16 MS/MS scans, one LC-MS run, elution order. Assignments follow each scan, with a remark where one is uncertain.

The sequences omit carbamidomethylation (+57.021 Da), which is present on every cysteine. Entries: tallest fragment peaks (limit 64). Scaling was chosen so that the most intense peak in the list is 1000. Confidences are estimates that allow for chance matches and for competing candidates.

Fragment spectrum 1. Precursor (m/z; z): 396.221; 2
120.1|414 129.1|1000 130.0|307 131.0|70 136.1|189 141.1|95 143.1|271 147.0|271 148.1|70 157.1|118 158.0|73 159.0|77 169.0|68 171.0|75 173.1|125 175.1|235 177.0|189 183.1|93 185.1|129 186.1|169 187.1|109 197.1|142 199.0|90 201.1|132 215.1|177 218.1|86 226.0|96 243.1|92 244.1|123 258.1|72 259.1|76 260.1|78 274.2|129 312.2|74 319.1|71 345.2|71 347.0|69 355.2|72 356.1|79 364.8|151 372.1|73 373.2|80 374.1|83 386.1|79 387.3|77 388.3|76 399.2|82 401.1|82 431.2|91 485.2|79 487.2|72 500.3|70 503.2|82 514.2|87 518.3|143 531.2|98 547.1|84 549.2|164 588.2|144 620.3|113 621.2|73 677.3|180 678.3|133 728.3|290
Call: no confident match

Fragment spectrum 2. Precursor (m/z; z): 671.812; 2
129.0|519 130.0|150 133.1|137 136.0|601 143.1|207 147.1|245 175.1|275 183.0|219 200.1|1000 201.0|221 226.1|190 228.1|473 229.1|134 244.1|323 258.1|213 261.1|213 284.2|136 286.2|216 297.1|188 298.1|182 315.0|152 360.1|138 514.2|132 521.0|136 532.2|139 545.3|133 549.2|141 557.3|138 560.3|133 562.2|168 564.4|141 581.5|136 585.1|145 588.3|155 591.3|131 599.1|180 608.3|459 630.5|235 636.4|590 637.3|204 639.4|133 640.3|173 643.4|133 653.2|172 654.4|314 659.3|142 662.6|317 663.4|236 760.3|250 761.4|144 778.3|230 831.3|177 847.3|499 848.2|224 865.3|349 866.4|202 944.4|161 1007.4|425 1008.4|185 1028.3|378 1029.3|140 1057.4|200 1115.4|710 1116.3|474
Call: NLSYSSESDVNK
Estimated confidence: 99%
Share of listed intensity explained: 43%
Fragment matches: 129.0 [y1-18], 136.0 [imm(Y)], 147.1 [y1], 200.1 [a2], 228.1 [b2], 261.1 [y2], 297.1 [b3-18], 315.0 [b3], 360.1 [y3], 562.2 [y5], 662.6 [prec-18^2+], 760.3 [y7-18], 761.4 [y7-18 isotope], 778.3 [y7], 865.3 [y8], 866.4 [y8 isotope], 1028.3 [y9], 1029.3 [y9 isotope], 1115.4 [y10], 1116.3 [y10 isotope]

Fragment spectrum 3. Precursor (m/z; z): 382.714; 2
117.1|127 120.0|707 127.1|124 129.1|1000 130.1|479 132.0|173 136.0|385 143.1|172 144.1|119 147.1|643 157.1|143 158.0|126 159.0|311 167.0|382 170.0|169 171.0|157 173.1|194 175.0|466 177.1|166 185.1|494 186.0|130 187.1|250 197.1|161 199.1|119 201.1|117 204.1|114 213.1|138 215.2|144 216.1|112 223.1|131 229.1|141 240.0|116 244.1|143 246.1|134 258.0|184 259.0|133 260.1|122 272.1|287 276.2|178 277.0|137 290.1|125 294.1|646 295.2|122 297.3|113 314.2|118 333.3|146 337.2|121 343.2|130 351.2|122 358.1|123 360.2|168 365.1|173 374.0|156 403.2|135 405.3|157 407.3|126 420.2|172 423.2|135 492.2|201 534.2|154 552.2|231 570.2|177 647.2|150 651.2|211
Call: unassigned

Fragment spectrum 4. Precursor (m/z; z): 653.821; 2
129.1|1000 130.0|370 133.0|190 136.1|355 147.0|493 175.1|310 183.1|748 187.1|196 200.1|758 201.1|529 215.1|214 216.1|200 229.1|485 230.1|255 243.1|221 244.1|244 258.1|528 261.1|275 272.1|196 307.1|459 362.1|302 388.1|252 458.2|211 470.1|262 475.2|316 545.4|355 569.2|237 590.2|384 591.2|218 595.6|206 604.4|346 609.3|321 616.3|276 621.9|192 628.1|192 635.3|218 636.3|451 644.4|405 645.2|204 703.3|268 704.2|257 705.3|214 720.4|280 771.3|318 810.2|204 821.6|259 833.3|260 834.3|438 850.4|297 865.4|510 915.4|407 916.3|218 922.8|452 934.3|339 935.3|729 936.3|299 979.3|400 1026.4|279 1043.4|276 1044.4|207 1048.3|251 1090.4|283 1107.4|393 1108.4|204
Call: AQQEM[Oxidation]LDLTNK
Estimated confidence: 99%
Share of listed intensity explained: 35%
Fragment matches: 129.1 [y1-18], 147.0 [y1], 183.1 [b2-17], 200.1 [b2], 243.1 [y2-18], 244.1 [y2-17], 261.1 [y2], 362.1 [y3], 458.2 [y4-17], 475.2 [y4], 590.2 [y5], 644.4 [prec-18^2+], 703.3 [y6], 833.3 [y7-17], 850.4 [y7], 979.3 [y8], 1090.4 [y9-17], 1107.4 [y9], 1108.4 [y9 isotope]

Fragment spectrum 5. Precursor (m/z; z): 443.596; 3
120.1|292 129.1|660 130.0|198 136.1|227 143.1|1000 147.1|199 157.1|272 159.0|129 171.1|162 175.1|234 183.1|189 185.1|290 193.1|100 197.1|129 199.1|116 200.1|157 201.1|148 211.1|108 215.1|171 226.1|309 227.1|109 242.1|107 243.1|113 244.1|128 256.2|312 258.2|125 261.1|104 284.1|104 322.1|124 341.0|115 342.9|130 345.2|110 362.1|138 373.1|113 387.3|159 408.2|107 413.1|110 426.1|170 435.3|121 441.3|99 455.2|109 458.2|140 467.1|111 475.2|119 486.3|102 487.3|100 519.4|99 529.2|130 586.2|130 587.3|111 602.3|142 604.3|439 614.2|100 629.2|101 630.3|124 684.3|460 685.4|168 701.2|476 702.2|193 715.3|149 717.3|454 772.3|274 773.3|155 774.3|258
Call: AQGYPKPTVVIR
Estimated confidence: 90%
Share of listed intensity explained: 21%
Fragment matches: 129.1 [b3^2+], 136.1 [imm(Y)], 175.1 [y1], 183.1 [b2-17], 200.1 [b2], 342.9 [y6^2+], 387.3 [y3], 455.2 [y8^2+], 486.3 [y4], 684.3 [y6], 685.4 [y6 isotope]

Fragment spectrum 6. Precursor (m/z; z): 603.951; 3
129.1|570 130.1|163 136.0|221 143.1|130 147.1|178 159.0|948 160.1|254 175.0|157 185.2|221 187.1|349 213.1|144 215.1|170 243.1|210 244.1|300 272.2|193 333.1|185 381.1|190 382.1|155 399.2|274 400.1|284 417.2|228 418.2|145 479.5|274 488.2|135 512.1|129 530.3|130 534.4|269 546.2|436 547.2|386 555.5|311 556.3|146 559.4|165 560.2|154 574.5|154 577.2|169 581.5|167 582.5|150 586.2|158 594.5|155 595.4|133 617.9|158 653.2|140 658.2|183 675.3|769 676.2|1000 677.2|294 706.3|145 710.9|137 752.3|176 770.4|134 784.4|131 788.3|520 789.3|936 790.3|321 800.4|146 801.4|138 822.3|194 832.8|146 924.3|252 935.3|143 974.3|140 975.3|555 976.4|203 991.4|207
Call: ELRSLDCTEM[Oxidation]VPSEK
Estimated confidence: 55%
Not ruled out: anything else, probability 45%
Fragment matches: 129.1 [y1-18], 147.1 [y1], 215.1 [a2], 243.1 [b2], 244.1 [b4^2+], 381.1 [b3-18], 399.2 [b3], 488.2 [b8^2+], 559.4 [y5], 676.2 [b11^2+], 706.3 [y6 or y12^2+], 784.4 [y13^2+], 975.3 [b8], 976.4 [b8 isotope]

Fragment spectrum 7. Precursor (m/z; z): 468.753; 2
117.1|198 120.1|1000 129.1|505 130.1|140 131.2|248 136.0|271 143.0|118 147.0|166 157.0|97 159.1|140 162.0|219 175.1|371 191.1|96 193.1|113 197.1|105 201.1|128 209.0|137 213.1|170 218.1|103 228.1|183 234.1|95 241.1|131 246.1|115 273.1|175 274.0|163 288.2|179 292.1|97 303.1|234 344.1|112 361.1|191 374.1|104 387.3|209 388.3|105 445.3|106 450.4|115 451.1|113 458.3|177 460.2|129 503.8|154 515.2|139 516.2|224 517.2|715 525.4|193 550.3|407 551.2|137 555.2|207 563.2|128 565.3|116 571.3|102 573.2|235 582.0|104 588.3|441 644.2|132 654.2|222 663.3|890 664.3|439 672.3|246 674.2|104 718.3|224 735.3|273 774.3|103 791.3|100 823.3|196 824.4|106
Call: LCFAAAGVK
Estimated confidence: 99%
Share of listed intensity explained: 33%
Fragment matches: 120.1 [imm(F)], 129.1 [y1-18], 147.0 [y1], 228.1 [y2-18], 246.1 [y2 or a2], 303.1 [y3], 374.1 [y4], 445.3 [y5], 516.2 [y6], 563.2 [b5], 663.3 [y7], 664.3 [y7 isotope], 823.3 [y8], 824.4 [y8 isotope]

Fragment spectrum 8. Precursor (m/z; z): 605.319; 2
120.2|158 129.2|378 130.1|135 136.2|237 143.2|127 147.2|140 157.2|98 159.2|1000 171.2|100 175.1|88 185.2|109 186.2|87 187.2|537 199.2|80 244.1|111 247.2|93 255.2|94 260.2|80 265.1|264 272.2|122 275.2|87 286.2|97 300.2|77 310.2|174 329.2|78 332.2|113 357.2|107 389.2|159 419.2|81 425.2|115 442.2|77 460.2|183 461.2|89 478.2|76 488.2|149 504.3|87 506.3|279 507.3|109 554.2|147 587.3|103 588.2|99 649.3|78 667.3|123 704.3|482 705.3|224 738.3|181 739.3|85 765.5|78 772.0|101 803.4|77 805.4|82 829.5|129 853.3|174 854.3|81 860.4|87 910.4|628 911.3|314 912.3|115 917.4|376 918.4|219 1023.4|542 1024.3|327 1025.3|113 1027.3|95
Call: EYGGVVVSFPR
Estimated confidence: 99%
Share of listed intensity explained: 30%
Fragment matches: 120.2 [imm(F)], 136.2 [imm(Y)], 157.2 [y1-18], 175.1 [y1], 255.2 [y2-17], 265.1 [a2], 272.2 [y2], 275.2 [b2-18], 332.2 [b3-18], 389.2 [b4-18], 419.2 [y3], 478.2 [a5], 488.2 [b5-18 or y4-18], 506.3 [y4 or b5], 587.3 [b6-18 or y5-18], 704.3 [y6 or b7], 803.4 [y7], 860.4 [y8], 917.4 [y9], 918.4 [y9 isotope]

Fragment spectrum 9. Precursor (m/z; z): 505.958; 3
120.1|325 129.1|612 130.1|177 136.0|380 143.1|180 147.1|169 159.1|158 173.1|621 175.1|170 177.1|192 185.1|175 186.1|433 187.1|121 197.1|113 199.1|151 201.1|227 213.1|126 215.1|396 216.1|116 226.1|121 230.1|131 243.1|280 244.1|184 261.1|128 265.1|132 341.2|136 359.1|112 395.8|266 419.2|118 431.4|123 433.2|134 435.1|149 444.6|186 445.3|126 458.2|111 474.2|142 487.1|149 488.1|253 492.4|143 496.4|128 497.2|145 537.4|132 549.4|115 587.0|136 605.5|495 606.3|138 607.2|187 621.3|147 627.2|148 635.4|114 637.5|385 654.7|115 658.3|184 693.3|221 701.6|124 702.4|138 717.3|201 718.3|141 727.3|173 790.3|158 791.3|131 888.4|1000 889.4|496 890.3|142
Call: IETVGKPAIGDFLR
Estimated confidence: 95%
Share of listed intensity explained: 28%
Fragment matches: 120.1 [imm(F)], 175.1 [y1], 215.1 [a2], 243.1 [b2], 435.1 [y3], 537.4 [y10^2+], 587.0 [y11^2+], 607.2 [y5], 637.5 [y12^2+], 702.4 [y6-18 or y13^2+], 888.4 [y8], 889.4 [y8 isotope]

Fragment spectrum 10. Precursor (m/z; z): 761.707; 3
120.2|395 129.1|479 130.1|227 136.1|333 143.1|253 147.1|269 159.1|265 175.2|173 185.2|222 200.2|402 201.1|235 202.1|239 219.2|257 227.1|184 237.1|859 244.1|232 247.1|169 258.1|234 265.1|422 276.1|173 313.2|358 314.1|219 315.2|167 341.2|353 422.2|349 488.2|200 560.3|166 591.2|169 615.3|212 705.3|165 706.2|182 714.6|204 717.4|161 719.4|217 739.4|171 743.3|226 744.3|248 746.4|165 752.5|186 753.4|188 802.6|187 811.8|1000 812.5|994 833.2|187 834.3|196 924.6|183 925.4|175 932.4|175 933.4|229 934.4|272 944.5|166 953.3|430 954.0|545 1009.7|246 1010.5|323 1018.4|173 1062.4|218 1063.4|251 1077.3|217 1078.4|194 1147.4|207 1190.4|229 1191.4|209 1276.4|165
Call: TYIGPEPPHTLSDEWVQASR
Estimated confidence: 95%
Share of listed intensity explained: 29%
Fragment matches: 136.1 [imm(Y)], 159.1 [imm(W)], 175.2 [y1], 237.1 [a2], 244.1 [y2-18], 247.1 [b2-18], 265.1 [b2], 560.3 [y5], 705.3 [b13^2+], 746.4 [y6], 811.8 [y14^2+], 953.3 [y17^2+], 1077.3 [y9], 1190.4 [y10], 1191.4 [y10 isotope]

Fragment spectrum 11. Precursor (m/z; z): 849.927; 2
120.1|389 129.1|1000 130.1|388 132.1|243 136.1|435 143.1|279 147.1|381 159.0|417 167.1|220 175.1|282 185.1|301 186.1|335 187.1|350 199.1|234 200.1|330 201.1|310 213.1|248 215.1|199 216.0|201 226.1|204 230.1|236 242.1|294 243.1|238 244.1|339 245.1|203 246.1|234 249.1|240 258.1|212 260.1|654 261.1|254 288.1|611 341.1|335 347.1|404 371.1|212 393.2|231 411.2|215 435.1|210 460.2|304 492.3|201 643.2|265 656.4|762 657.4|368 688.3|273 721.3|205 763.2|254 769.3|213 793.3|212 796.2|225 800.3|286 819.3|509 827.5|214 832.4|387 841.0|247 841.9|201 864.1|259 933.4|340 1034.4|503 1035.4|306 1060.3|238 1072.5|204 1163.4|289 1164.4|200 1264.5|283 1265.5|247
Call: TWM[Oxidation]TETNYPVLTVK
Estimated confidence: 99%
Share of listed intensity explained: 39%
Fragment matches: 136.1 [imm(Y)], 147.1 [y1], 159.0 [imm(W)], 246.1 [y2], 260.1 [a2], 288.1 [b2], 347.1 [y3], 435.1 [b3], 460.2 [y4], 656.4 [y6], 657.4 [y6 isotope], 819.3 [y7], 841.0 [prec-18^2+], 933.4 [y8], 1034.4 [y9], 1035.4 [y9 isotope], 1163.4 [y10], 1164.4 [y10 isotope], 1264.5 [y11], 1265.5 [y11 isotope]

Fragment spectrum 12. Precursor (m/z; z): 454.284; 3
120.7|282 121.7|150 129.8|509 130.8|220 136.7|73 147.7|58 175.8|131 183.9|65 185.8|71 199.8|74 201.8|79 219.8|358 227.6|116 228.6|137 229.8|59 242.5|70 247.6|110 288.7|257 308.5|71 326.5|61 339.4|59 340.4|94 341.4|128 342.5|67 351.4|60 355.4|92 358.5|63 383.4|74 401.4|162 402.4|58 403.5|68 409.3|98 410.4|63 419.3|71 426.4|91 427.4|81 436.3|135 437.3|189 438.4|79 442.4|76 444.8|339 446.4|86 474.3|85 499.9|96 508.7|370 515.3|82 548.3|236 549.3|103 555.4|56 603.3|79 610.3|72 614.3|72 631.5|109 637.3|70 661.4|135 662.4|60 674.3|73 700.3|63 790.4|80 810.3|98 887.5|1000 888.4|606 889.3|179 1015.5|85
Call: VFVKPEIFILR
Estimated confidence: 99%
Share of listed intensity explained: 37%
Fragment matches: 383.4 [y3-18], 401.4 [y3], 402.4 [y3 isotope], 446.4 [a4], 474.3 [b4], 508.7 [y8^2+], 548.3 [y4], 549.3 [y4 isotope], 631.5 [y10^2+], 661.4 [y5], 662.4 [y5 isotope], 700.3 [b6], 790.4 [y6], 887.5 [y7], 888.4 [y7 isotope], 1015.5 [y8]

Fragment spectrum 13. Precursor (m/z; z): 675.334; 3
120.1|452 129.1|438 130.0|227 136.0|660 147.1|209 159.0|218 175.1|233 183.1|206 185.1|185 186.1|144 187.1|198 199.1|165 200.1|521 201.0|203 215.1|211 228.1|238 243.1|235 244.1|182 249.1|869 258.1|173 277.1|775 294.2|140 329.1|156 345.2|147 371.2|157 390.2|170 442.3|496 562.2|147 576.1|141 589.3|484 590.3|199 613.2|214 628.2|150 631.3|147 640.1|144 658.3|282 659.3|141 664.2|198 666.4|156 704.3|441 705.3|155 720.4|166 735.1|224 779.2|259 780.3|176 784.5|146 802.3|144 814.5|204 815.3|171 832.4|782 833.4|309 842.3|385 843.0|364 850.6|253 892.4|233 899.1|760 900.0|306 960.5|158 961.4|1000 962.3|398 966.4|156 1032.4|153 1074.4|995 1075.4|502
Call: NLIDETRTDLAETEEFK
Estimated confidence: 70%
Not ruled out: anything else, probability 30%
Fragment matches: 120.1 [imm(F)], 129.1 [y1-18], 147.1 [y1], 200.1 [a2], 228.1 [b2], 294.2 [y2], 562.2 [y14^3+], 720.4 [y12^2+], 842.3 [y14^2+ or b7], 899.1 [y15^2+], 966.4 [y8]

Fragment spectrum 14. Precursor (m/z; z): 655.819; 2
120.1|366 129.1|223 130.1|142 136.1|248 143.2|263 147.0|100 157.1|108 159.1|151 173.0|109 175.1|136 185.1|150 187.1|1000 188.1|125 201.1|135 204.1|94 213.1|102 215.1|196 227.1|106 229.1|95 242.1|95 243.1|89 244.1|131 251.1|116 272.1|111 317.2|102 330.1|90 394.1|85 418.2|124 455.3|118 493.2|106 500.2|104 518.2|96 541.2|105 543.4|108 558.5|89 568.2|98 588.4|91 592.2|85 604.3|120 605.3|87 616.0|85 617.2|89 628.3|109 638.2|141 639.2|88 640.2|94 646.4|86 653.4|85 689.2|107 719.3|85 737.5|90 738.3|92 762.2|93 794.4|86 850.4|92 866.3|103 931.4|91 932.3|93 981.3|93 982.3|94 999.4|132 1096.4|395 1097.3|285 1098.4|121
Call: TIDDFDWTLGK
Estimated confidence: 99%
Share of listed intensity explained: 42%
Fragment matches: 120.1 [imm(F)], 129.1 [y1-18], 147.0 [y1], 159.1 [imm(W)], 187.1 [a2], 204.1 [y2], 215.1 [b2], 317.2 [y3], 330.1 [b3], 418.2 [y4], 592.2 [b5], 604.3 [y5], 689.2 [b6-18], 719.3 [y6], 866.3 [y7], 981.3 [y8], 1096.4 [y9], 1097.3 [y9 isotope]

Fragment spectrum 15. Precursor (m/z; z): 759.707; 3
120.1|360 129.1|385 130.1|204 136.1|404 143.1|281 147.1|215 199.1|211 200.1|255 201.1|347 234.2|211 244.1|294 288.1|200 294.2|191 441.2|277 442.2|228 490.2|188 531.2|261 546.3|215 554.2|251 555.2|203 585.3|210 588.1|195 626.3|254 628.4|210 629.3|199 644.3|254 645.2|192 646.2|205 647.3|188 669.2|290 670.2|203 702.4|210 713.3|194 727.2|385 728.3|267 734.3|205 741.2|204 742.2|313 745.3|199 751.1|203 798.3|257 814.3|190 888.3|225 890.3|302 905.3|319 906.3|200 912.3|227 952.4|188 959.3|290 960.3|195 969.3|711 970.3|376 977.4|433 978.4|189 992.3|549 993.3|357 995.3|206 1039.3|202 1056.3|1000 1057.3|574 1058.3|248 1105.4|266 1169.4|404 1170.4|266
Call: AATSEALTYSIISGNEDLM[Oxidation]FK
Estimated confidence: 99%
Share of listed intensity explained: 52%
Fragment matches: 120.1 [imm(F)], 129.1 [y1-18], 136.1 [imm(Y)], 143.1 [b2], 147.1 [y1], 244.1 [b3], 294.2 [y2], 441.2 [y3], 531.2 [b6], 554.2 [y4], 585.3 [y10^2+], 626.3 [b7-18], 644.3 [b7], 669.2 [y5], 745.3 [b8], 798.3 [y6], 890.3 [b9-18], 912.3 [y7], 952.4 [y8-17], 969.3 [y8], 970.3 [y8 isotope], 992.3 [b19^2+], 995.3 [b10], 1039.3 [y9-17], 1056.3 [y9], 1057.3 [y9 isotope], 1169.4 [y10], 1170.4 [y10 isotope]

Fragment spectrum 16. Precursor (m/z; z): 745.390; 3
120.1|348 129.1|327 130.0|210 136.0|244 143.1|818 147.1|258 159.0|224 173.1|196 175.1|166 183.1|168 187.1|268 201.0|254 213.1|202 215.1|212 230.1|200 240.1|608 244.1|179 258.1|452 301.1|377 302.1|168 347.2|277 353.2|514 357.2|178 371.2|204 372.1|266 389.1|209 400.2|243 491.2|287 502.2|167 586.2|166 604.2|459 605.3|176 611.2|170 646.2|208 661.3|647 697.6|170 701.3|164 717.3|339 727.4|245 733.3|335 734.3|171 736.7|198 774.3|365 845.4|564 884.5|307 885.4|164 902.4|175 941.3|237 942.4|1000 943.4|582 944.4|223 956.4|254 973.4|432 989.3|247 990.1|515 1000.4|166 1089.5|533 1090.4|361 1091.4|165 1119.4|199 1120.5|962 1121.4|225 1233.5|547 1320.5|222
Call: unassigned

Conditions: The material is from Exaiptasia diaphana. Sample details: material: host tissue fraction (symbionts removed). Cleaved with trypsin. Measured on Orbitrap Fusion Lumos (HCD). Fragment m/z values are accurate only to about 0.5.